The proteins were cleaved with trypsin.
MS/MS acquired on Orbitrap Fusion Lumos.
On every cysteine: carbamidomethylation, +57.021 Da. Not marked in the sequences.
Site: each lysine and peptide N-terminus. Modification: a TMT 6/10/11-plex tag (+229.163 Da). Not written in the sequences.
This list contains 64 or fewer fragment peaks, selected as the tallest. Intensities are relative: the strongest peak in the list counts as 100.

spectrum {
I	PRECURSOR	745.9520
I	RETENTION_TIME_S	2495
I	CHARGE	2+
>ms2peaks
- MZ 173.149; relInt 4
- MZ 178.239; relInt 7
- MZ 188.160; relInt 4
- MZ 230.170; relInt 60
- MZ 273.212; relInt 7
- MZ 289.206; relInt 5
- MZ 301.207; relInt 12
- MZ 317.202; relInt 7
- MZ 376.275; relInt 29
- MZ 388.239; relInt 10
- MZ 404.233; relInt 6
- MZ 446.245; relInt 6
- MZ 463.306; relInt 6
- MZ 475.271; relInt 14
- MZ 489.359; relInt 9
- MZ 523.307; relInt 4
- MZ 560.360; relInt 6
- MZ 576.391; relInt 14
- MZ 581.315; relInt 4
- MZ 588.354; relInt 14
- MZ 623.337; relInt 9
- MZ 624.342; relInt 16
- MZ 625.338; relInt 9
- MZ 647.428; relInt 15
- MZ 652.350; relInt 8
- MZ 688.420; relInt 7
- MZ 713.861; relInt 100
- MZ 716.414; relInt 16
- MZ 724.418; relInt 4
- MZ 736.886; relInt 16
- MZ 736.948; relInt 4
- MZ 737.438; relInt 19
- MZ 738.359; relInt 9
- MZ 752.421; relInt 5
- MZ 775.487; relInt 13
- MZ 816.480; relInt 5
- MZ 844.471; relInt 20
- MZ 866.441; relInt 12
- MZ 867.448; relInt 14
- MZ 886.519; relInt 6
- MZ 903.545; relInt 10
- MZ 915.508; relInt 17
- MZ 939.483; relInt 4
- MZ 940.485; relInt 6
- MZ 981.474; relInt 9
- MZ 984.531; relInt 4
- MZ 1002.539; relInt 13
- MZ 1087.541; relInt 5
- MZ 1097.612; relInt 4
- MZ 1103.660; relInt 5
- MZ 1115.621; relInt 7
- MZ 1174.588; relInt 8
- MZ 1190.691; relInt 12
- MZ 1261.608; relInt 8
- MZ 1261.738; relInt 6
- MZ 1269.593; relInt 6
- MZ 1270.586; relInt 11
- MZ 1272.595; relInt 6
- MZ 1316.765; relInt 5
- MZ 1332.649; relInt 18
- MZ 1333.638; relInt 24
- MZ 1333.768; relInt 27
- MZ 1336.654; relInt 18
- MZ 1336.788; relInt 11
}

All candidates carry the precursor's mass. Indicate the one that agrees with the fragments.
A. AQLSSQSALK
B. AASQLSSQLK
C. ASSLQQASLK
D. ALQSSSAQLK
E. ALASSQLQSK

C, sequence ASSLQQASLK.

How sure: firm, 99%
Peak annotations: y1 = 376.275 | y2 = 489.359 | y3 = 576.391 | y4 = 647.428 | y5 = 775.487 | y6 = 903.545 | y8 = 1103.660 | y9 = 1190.691 | b1 = 301.207 | b2 = 388.239 | b3 = 475.271 | b4 = 588.354 | b5 = 716.414 | b6 = 844.471 | b7 = 915.508 | b8 = 1002.539 | b9 = 1115.621 | y6-NH3 = 886.519 | b8-H2O = 984.531 | b9-H2O = 1097.612 | a1 = 273.212 | a4 = 560.360 | a5 = 688.420 | a6 = 816.480 | prec-H2O^2 = 736.948 | prec-NH3^2 = 737.438 | whole tag = 230.170